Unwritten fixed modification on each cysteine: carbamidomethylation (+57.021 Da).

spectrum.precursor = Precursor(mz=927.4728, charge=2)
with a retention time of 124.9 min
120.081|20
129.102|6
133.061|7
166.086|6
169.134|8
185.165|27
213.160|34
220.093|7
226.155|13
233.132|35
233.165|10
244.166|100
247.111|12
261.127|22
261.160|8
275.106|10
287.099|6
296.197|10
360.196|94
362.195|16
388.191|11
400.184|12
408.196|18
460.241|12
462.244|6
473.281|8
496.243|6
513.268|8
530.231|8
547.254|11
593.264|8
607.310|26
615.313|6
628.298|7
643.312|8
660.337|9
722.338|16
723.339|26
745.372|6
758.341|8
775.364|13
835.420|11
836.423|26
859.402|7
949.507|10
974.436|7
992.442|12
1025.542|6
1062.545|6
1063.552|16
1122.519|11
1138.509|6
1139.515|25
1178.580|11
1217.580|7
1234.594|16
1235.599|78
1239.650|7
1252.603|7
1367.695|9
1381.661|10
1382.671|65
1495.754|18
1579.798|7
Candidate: LVM[Oxidation]LFGDNLLDFTDPK
Estimated probability: 99%
Calculated monoisotopic mass: 1852.9281 Da
Precursor error: +1.6 ppm
Ions assigned: F immonium 120.081; y_1-H2O+ 129.102; a_2+ 185.165; b_2+ 213.160; y_2-H2O+ 226.155; y_2+ 244.166; internal-GDN 287.099; b_3-CH4SO+ 296.197; b_3+ 360.196; internal-GDNL 400.184; internal-M[Oxidation]LF 408.196; y_4+ 460.241; b_4+ 473.281; y_5+ 607.310; y_6+ 722.338; y_7+ 835.420; y_9+ 1062.545; y_11-NH3+ 1217.580; y_11+ 1234.594; y_12+ 1381.661; b_13+ 1495.754

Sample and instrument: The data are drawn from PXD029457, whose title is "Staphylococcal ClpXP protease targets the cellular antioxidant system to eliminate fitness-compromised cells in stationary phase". Origin (species): Staphylococcus aureus. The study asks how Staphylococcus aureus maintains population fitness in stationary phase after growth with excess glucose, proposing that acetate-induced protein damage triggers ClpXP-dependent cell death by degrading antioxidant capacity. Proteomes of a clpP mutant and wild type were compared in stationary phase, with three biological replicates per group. The digesting enzyme was trypsin. Data acquired on Orbitrap Fusion Lumos.